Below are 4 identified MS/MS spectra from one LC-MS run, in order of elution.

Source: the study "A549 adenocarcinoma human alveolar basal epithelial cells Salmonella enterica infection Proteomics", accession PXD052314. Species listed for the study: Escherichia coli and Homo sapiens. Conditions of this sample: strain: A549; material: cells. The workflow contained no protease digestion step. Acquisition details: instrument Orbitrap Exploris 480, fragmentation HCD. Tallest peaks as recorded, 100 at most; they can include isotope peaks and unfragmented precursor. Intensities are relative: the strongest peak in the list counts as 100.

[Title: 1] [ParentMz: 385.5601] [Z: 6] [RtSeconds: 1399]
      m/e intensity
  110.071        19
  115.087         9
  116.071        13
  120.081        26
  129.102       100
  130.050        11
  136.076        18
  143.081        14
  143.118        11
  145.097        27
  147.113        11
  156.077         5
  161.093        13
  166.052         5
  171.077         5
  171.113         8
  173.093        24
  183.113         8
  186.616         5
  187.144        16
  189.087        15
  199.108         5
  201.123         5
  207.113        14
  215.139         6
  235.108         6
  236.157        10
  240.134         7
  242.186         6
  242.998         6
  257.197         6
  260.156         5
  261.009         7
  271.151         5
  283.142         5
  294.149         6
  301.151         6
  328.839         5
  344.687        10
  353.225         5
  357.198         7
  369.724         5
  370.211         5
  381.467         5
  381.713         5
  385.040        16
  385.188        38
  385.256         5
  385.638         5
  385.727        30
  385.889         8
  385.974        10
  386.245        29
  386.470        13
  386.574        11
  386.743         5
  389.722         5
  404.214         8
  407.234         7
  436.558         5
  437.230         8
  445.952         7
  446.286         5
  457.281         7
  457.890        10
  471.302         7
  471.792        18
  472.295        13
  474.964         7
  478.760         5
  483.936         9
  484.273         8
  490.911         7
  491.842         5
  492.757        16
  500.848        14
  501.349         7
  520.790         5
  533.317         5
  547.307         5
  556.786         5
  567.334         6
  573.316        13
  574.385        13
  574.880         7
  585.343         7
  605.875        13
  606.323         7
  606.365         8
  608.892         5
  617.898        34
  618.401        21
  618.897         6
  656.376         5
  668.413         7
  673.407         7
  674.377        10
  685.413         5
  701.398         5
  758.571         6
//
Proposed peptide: TAAGVKQTESTSFLEKKVKKK
Reliability: high, 99%
Peak identities:
129.102 → y1-H2O
617.898 → y10(2+)
145.097 → a2
120.081 → imm. F
173.093 → b2
618.401 → y10(2+) iso1
500.848 → y8(2+)
574.385 → y9(2+)
147.113 → y1
457.281 → int. VKQT
501.349 → y8(2+) iso1
445.952 → y11(3+)
474.964 → y12(3+)
257.197 → y2-H2O
618.897 → y10(2+) iso2
301.151 → b4
758.571 → y6
446.286 → y11(3+) iso1
608.892 → y10-H2O(2+)
656.376 → b7
370.211 → b8-H2O(2+)
283.142 → b4-H2O
491.842 → y8-H2O(2+)

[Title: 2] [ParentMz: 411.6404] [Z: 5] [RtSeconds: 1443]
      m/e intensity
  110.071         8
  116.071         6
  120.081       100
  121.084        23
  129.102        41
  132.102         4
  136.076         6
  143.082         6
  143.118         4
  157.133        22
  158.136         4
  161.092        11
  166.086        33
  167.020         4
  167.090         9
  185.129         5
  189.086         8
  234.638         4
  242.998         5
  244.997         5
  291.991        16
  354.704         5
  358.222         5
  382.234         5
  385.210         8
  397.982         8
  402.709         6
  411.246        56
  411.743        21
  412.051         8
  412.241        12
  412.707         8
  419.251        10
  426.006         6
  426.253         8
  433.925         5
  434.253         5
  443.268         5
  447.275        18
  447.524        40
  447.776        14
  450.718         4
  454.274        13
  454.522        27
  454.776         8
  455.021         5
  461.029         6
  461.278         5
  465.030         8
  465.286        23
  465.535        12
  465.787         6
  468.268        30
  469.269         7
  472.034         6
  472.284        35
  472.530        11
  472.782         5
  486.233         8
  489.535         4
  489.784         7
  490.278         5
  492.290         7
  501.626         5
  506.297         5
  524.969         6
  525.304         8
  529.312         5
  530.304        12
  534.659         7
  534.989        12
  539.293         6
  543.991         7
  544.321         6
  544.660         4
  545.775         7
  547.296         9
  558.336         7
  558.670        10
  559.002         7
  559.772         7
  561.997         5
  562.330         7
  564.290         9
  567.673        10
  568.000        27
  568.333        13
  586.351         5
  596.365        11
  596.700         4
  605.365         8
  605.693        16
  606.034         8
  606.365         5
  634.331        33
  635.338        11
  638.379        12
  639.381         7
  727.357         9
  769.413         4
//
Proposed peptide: VNKM[Oxidation]KKEGKLIMGIGHRV
Reliability: fairly high, 90%
Peak identities:
468.268 → y4
530.304 → b9(2+)
638.379 → y6
385.210 → y7(2+)
110.071 → imm. H
639.381 → y6 iso1
489.784 → y9-NH3(2+)
469.269 → y4 iso1
234.638 → y4(2+)
769.413 → y7

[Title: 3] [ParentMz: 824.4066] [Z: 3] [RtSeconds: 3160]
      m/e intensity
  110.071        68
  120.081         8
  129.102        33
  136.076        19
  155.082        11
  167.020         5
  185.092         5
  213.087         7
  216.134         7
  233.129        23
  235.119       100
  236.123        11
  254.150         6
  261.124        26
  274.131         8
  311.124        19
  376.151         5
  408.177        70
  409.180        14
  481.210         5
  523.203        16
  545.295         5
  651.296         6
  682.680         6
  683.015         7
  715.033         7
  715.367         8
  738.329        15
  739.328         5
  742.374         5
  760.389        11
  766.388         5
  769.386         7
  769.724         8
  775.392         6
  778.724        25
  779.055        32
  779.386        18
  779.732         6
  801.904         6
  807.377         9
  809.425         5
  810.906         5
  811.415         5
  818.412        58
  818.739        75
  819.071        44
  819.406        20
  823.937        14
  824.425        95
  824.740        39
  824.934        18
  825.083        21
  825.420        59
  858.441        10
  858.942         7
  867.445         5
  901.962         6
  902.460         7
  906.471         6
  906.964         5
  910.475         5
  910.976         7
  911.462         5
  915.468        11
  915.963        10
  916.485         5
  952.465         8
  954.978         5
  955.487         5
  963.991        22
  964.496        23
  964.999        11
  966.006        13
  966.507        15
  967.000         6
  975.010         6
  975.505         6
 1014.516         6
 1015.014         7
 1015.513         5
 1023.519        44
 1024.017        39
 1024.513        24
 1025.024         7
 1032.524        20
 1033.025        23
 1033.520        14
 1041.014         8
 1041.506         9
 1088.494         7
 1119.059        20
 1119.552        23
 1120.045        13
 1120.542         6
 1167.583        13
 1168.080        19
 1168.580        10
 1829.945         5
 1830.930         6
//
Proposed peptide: HPGVSEDDQVSRLVTISKDPYE
Reliability: high, 99%
Peak identities:
235.119 → b2
408.177 → y3
110.071 → imm. H
818.412 → prec-H2O(3+)
1023.519 → b19-H2O(2+)
1024.017 → b19-H2O(2+) iso1
779.055 → y21(3+) iso1
261.124 → int. PY
778.724 → y21(3+)
1024.513 → b19-H2O(2+) iso2
233.129 → int. PY-CO
1119.552 → y20(2+) iso1
1033.025 → b19(2+) iso1
1032.524 → b19(2+)
1119.059 → y20(2+)
136.076 → imm. Y
311.124 → y2
1168.080 → y21(2+) iso1
779.386 → y21(3+) iso2
523.203 → y4
738.329 → y6
966.507 → b18-H2O(2+) iso1
1033.520 → b19(2+) iso2
409.180 → y3 iso1
1120.045 → y20(2+) iso2
1167.583 → y21(2+)
966.006 → b18-H2O(2+)
155.082 → int. PG
760.389 → b14(2+)
236.123 → b2 iso1
1168.580 → y21(2+) iso2
858.441 → b16-H2O(2+)
952.465 → y8
274.131 → b3-H2O
1041.014 → y18(2+)
213.087 → int. DP
1025.024 → b19-H2O(2+) iso3
858.942 → b16-H2O(2+) iso1
910.976 → b17(2+)
902.460 → b17-H2O(2+) iso1
216.134 → int. SK
975.505 → b18(2+) iso1
975.010 → b18(2+)
651.296 → y5
254.150 → int. PGV
901.962 → b17-H2O(2+)
801.904 → b15-H2O(2+)
1120.542 → y20(2+) iso3
811.415 → b15(2+) iso1
185.092 → int. DP-CO
376.151 → int. DPY
810.906 → b15(2+)
867.445 → b16(2+)
809.425 → y14-NH3(2+)
739.328 → y6 iso1

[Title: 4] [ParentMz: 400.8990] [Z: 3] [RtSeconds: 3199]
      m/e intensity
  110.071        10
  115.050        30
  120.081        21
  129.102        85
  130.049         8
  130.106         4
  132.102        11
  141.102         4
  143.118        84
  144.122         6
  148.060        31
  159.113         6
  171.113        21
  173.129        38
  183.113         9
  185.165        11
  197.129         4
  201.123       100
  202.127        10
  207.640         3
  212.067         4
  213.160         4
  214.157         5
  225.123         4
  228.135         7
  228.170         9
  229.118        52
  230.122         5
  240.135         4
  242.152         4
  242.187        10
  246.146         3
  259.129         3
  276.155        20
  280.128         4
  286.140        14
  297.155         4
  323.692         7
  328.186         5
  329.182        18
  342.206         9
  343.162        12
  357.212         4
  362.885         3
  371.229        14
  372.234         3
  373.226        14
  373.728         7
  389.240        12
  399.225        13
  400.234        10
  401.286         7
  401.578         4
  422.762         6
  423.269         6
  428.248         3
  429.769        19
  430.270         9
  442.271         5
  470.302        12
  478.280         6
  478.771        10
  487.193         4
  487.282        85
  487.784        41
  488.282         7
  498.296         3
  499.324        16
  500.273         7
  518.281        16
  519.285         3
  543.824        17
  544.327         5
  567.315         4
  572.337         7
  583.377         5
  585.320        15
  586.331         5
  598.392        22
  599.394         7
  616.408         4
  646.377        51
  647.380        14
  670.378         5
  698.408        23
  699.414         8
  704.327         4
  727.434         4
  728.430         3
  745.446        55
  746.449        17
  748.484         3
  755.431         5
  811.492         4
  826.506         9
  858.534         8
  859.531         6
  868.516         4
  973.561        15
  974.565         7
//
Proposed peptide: GGLDIVKELKE
Reliability: high, 99%
Peak identities:
487.282 → y8(2+)
745.446 → y6
646.377 → y5
487.784 → y8(2+) iso1
148.060 → y1
115.050 → b2
276.155 → y2
429.769 → y7(2+)
746.449 → y6 iso1
543.824 → y9(2+)
518.281 → y4
499.324 → int. KELK
973.561 → y8
373.226 → y6(2+)
647.380 → y5 iso1
286.140 → int. GLD
371.229 → y3-H2O
399.225 → int. GLDI
343.162 → b4
389.240 → y3
478.771 → y8-NH3(2+)
342.206 → b7(2+)
430.270 → y7(2+) iso1
858.534 → y7
130.049 → y1-H2O
323.692 → y5(2+)
488.282 → y8(2+) iso2
373.728 → y6(2+) iso1
572.337 → y10(2+)
228.135 → b3
500.273 → y4-H2O
974.565 → y8 iso1
478.280 → y8-H2O(2+)
859.531 → y7 iso1
328.186 → int. DIV
544.327 → y9(2+) iso1
357.212 → int. VKE
727.434 → y6-H2O
259.129 → y2-NH3
372.234 → y3-H2O iso1
362.885 → y9(3+)
519.285 → y4 iso1